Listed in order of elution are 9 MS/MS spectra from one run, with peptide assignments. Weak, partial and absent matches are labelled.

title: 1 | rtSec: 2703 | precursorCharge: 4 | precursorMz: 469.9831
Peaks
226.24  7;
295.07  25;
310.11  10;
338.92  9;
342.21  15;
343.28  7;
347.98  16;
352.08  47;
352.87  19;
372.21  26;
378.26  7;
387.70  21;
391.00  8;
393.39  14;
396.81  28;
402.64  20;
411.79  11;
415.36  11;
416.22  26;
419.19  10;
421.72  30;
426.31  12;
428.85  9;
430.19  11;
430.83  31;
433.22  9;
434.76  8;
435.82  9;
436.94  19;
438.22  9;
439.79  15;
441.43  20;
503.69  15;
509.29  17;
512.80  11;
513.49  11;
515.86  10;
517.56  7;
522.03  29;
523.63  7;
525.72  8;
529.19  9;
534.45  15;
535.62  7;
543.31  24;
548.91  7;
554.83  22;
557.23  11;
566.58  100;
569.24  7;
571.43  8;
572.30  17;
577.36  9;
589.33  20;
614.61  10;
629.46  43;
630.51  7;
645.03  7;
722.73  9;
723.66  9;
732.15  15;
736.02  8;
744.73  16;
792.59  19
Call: DGHHAAR[Deamidated]TTHYGSLPQK
Estimated confidence: good, 90%
Modifications: citrullination on R7
Chemical formula: C80H121N27O26
Precursor neutral mass: 1875.903 Da
Order taken from the database: D1-G2, H4-A6, T9-H10, S13-L14, P15-K17
Annotated peaks:
y10²⁺ 566.58
y6 629.46
y3 372.21
b10²⁺ 543.31
b6 589.33
y7 792.59
y5 572.30
b3 310.11
y9²⁺ 515.86
b6-H2O 571.43
y15³⁺ 569.24
y10³⁺ 378.26
y14³⁺ 523.63
y6 iso1 630.51

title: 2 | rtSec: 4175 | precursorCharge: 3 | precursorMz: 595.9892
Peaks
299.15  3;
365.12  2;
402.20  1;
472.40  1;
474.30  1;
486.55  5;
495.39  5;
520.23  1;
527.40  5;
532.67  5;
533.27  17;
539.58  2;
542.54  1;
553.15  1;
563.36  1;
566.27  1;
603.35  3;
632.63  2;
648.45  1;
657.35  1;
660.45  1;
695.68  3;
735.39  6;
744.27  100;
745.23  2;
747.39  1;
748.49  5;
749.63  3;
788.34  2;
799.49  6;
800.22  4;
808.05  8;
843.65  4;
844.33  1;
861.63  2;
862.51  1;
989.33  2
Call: VAQPAITDNKDGTVTVR picked at isotope +1
Estimated confidence: fair, 65%
Close rivals: VAQPAITDN[Deamidated]KDGTVTVR (speculative, 15%)
Precursor neutral mass: 1784.946 Da (M+1 peak)
Annotated peaks under the best match:
y14²⁺ 744.27
y15-H2O³⁺ or y15-NH3³⁺ 533.27
y15²⁺ 808.05
y9²⁺ 495.39
y16²⁺ 843.65
b3 299.15
y11²⁺ 603.35
y13²⁺ 695.68

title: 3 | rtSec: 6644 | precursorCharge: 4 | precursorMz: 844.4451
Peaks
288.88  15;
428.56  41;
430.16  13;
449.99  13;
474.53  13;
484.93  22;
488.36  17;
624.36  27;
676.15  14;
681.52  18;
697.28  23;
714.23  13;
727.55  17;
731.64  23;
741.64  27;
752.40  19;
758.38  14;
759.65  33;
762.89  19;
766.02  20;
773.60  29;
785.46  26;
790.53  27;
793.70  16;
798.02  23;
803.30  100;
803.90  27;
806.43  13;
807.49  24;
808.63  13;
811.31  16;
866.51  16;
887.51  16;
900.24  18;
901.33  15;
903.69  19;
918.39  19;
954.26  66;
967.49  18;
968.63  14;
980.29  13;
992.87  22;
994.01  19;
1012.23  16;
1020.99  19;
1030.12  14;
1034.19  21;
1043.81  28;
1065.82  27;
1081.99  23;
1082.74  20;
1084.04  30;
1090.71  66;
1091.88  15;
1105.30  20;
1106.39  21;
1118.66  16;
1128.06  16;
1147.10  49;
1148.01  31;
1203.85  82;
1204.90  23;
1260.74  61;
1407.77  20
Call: IIC[Carbamidomethyl]ILSHPIKNTN[Deamidated]DANSC[Carbamidomethyl]QIIIPQNQVNR
Estimated confidence: speculative, 30%
Close rivals: IIC[Carbamidomethyl]ILSHPIKNTNDANSC[Carbamidomethyl]QIIIPQNQVNR picked at isotope +1 (speculative, 20%); IIC[Carbamidomethyl]ILSHPIKN[Deamidated]TNDANSC[Carbamidomethyl]QIIIPQNQVNR (speculative, 15%); IIC[Carbamidomethyl]ILSHPIKNTNDAN[Deamidated]SC[Carbamidomethyl]QIIIPQNQVNR (speculative, 15%)
Precursor neutral mass: 3373.751 Da
Annotated peaks under the best match:
b21³⁺ 803.30
b21²⁺ 1203.85
b25³⁺ 954.26
b19²⁺ 1090.71
b22²⁺ 1260.74
y7²⁺ 428.56
y18²⁺ 1043.81
y13²⁺ 785.46
y17²⁺ 992.87
y8²⁺ 484.93
b16²⁺ 903.69
b14²⁺ 811.31
y6 758.38

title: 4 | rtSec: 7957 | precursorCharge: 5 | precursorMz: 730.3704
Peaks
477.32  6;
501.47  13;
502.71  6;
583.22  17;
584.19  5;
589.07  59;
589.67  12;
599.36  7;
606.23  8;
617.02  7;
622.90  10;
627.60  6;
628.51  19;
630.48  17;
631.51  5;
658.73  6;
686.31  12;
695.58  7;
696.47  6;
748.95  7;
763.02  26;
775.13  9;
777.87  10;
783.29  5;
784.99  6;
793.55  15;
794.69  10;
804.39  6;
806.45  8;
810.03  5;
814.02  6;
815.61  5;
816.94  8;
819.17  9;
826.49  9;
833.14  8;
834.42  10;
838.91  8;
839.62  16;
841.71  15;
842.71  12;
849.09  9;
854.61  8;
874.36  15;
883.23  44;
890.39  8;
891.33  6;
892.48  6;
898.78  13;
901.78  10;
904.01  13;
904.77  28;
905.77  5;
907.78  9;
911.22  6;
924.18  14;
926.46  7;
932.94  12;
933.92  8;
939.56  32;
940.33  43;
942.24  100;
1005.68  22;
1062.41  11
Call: FNGGGHINHSIFWTNLSPNGGGEPQGELLEAIKR picked at isotope +1
Estimated confidence: tentative, 40%
Close rivals: FN[Deamidated]GGGHINHSIFWTNLSPNGGGEPQGELLEAIKR (speculative, 25%); FNGGGHINHSIFWTN[Deamidated]LSPNGGGEPQGELLEAIKR (speculative, 5%); FNGGGHINHSIFWTNLSPN[Deamidated]GGGEPQGELLEAIKR (speculative, 5%)
Precursor neutral mass: 3646.816 Da (M+1 peak)
Annotated peaks under the best match:
b17²⁺ 942.24
y17³⁺ 589.07
y17²⁺ 883.23
y5-NH3 599.36
y14²⁺ 748.95
y18²⁺ 926.46
b14²⁺ 784.99

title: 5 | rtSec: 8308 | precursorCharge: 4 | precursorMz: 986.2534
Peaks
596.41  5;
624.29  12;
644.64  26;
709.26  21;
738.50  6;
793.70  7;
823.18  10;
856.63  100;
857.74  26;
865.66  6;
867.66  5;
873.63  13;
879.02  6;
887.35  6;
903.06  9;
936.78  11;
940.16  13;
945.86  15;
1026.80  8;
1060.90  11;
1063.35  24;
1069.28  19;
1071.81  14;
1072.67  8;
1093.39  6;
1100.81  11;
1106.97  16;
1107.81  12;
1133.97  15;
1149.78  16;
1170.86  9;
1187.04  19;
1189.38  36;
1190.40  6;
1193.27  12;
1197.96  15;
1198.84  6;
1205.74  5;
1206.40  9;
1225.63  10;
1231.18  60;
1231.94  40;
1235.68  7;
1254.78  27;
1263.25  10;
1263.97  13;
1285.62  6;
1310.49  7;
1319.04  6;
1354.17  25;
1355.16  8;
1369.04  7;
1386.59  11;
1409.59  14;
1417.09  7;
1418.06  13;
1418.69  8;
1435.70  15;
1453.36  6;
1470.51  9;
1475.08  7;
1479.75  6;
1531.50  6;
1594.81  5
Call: LHDEEIQELQAQIQEQHVQ[Deamidated]IDMDVSKPDLTAALR
Estimated confidence: tentative, 55%
Close rivals: LHDEEIQELQAQIQEQ[Deamidated]HVQIDMDVSKPDLTAALR (speculative, 20%); LHDEEIQELQAQIQ[Deamidated]EQHVQIDMDVSKPDLTAALR (speculative, 5%); LHDEEIQELQAQIQEQHVQIDMDVSKPDLTAALR picked at isotope +1 (speculative, 5%)
Precursor neutral mass: 3940.984 Da
Annotated peaks under the best match:
y8 856.63
y21-H2O²⁺ or b31-H2O³⁺ 1189.38
y22²⁺ or b21-H2O²⁺ 1254.78
y6 644.64
y8 iso1 857.74
y24²⁺ 1354.17
y13²⁺ or b12-H2O²⁺ 709.26
b19²⁺ 1149.78
y25-H2O²⁺ 1409.59
y10 1071.81
b21²⁺ 1263.97
b5 624.29
y31³⁺ 1193.27
y19-H2O²⁺ 1060.90
b23²⁺ 1386.59
y15²⁺ 823.18
b20²⁺ 1206.40
y11 1170.86
b15²⁺ 903.06
y25²⁺ 1418.69
y10 iso1 1072.67
y13 1417.09
b10 1235.68
y26²⁺ 1475.08
y23²⁺ 1319.04
b25²⁺ 1479.75
b7 865.66
a5 596.41

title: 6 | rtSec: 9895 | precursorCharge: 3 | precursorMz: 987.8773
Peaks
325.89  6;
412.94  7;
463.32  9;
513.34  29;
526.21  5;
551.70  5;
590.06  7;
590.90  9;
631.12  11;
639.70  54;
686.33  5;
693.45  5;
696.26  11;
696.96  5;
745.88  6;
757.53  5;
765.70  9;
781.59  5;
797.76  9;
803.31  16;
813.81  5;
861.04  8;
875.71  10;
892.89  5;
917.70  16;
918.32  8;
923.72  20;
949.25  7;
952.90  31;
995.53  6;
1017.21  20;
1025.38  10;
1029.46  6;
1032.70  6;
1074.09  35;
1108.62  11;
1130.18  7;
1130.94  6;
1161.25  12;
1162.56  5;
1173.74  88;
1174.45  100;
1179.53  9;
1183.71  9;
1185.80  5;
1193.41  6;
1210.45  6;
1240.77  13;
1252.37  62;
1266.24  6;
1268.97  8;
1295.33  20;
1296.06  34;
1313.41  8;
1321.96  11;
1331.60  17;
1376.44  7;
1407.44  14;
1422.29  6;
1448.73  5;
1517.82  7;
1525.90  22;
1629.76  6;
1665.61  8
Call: EGNASGVSLLEALDTILPPTRPTDKPLR picked at isotope +1
Estimated confidence: speculative, 15%
Close rivals: EGN[Deamidated]ASGVSLLEALDTILPPTRPTDKPLR (speculative, 10%); EGNASGVSLLEALDTILPPTR[Deamidated]PTDKPLR (speculative, 5%)
Precursor neutral mass: 2960.610 Da (M+1 peak)
Annotated peaks under the best match:
y21²⁺ 1173.74
y11²⁺ 639.70
y19²⁺ 1074.09
y17²⁺ 952.90
y4 513.34
y24²⁺ 1295.33
y18²⁺ 1017.21
y14²⁺ 803.31
y27-H2O²⁺ 1407.44
y25-H2O²⁺ 1321.96
y12²⁺ 696.26
y10²⁺ 590.90
y20²⁺ 1130.18
a11 1029.46
y10-H2O 1162.56

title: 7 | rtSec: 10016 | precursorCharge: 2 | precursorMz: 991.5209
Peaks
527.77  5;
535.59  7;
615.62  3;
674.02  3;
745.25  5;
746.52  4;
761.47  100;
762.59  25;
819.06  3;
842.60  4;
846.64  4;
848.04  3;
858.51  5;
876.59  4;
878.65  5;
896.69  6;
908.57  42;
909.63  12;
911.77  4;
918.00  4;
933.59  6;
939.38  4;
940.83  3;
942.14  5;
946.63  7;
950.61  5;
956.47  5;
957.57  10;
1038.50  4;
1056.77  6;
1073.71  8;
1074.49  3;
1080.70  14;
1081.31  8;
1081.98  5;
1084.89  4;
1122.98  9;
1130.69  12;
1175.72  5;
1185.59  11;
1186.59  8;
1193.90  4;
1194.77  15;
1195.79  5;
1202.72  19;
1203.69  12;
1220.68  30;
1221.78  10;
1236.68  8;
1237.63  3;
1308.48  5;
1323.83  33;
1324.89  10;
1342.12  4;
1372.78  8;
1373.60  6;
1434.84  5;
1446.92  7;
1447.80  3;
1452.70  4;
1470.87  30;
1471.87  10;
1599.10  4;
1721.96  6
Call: IGVLQFSNDVFPEFQLK picked at isotope +1
Estimated confidence: good, 90%
Modifications: none
Chemical formula: C94H141N21O26
Precursor neutral mass: 1981.027 Da (M+1 peak)
Order taken from the database: I1-L4, D9-V10, P12-E13, F14-Q15, L16-K17
Annotated peaks:
y6 761.47
y7 908.57
y11 1323.83
y12 1470.87
b11 1220.68
y6 iso1 762.59
b11-H2O 1202.72
y7 iso1 909.63
y11 iso1 1324.89
y12 iso1 1471.87
b11 iso1 1221.78
b9-NH3 957.57
y9 1122.98
y10 1236.68
b10 1073.71
y4 535.59
b13 1446.92
a9 946.63
b15 1721.96
b10-NH3 1056.77
b9-H2O 956.47
y12-H2O 1452.70
b8-NH3 842.60
y13 1599.10
y10 iso1 1237.63
b13 iso1 1447.80

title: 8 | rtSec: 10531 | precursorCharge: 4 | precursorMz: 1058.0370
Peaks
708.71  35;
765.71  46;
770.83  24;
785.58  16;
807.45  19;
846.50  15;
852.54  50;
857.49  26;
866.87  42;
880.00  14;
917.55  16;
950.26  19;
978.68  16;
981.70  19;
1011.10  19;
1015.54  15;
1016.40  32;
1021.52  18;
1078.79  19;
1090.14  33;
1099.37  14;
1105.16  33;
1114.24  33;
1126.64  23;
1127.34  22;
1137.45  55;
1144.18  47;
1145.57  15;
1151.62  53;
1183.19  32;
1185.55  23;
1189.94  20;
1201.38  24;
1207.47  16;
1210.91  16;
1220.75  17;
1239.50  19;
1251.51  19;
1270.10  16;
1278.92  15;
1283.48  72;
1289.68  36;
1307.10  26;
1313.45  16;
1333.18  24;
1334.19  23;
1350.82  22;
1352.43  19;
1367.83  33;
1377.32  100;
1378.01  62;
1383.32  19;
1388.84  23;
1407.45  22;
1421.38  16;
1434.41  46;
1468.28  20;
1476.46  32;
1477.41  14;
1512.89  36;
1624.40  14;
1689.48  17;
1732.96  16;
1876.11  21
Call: KYSVWIGGSILASLSTFQQMWISKQEYDESGPSIVHR picked at isotope +1
Estimated confidence: tentative, 40%
Close rivals: KYSVWIGGSILASLSTFQQMWISKQ[Deamidated]EYDESGPSIVHR (tentative, 40%); KYSVWIGGSILASLSTFQ[Deamidated]QMWISKQEYDESGPSIVHR (speculative, 5%)
Precursor neutral mass: 4228.119 Da (M+1 peak)
Annotated peaks under the best match:
y23²⁺ 1377.32
y21²⁺ 1283.48
y31³⁺ 1151.62
y8 852.54
y7 765.71
y15²⁺ 866.87
y26²⁺ 1512.89
y6 708.71
y36³⁺ 1367.83
y17²⁺ 1016.40
b29³⁺ or y30-H2O³⁺ 1126.64
y12 1388.84
y33²⁺ 1876.11
b36³⁺ 1352.43
y9 981.70
b9 978.68
y35³⁺ 1313.45
y19²⁺ or y31-H2O³⁺ 1145.57
b28²⁺ 1624.40

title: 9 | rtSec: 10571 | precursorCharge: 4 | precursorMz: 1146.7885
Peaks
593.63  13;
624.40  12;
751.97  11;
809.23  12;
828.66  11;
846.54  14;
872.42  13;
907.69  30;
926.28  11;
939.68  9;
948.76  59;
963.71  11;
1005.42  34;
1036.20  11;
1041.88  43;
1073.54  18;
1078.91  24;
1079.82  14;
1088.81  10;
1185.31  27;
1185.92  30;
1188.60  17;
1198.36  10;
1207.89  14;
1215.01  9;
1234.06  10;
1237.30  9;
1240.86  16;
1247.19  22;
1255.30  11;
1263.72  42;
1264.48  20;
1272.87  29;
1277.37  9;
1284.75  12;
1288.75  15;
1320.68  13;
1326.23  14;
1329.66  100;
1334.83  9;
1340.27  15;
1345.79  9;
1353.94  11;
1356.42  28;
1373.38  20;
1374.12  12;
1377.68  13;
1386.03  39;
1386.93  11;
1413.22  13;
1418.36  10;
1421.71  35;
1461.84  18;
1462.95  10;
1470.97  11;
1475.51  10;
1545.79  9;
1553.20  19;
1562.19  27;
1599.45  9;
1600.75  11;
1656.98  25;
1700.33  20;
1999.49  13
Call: VYDAC[Carbamidomethyl]MDAFDC[Carbamidomethyl]LPLAALMN[Deamidated]QQFLC[Carbamidomethyl]VHGGLSPEINTLDDIR
Estimated confidence: tentative, 45%
Close rivals: VYDAC[Carbamidomethyl]MDAFDC[Carbamidomethyl]LPLAALMNQ[Deamidated]QFLC[Carbamidomethyl]VHGGLSPEINTLDDIR (speculative, 20%); VYDAC[Carbamidomethyl]MDAFDC[Carbamidomethyl]LPLAALMNQQ[Deamidated]FLC[Carbamidomethyl]VHGGLSPEINTLDDIR (speculative, 15%)
Precursor neutral mass: 4583.125 Da
Annotated peaks under the best match:
y23²⁺ 1329.66
y22²⁺ 1263.72
y12 1386.03
y25²⁺ 1421.71
y18²⁺ 1005.42
y10 1185.92
y11 1272.87
b29²⁺ 1656.98
y19²⁺ 1078.91
b30²⁺ 1700.33
b9 1073.54
b12 1461.84
b10 1188.60
b22²⁺ 1288.75
y7 846.54
y35³⁺ 1326.23
y10²⁺ 593.63
y7-H2O 828.66
y12 iso1 1386.93
b12 iso1 1462.95
y9 1088.81

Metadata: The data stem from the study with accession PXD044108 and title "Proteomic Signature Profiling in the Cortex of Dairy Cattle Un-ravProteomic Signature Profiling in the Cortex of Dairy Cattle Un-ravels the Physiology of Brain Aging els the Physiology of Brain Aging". Sample species: Bos taurus. Sample details: material: brain cortex; health: healthy; treatment: aged (16-24 years). The digest was prepared with trypsin. The measurements used LTQ Orbitrap as the mass spectrometer and CID for fragmentation. Fragment masses are of low resolution, good to about 0.5 m/z.